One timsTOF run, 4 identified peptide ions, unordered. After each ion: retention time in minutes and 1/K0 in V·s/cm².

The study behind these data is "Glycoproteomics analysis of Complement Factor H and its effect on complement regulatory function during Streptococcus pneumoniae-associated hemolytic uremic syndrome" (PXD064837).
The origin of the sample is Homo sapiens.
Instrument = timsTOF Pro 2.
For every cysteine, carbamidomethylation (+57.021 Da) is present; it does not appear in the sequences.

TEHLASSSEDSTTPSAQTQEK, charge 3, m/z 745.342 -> 1/K0 0.846, RT 5.3 min
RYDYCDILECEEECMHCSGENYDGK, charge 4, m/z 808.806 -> 1/K0 0.854, RT 13.5 min
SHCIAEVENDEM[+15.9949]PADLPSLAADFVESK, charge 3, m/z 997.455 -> 1/K0 0.997, RT 17.4 min
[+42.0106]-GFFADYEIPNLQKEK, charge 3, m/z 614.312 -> 1/K0 0.837, RT 24.8 min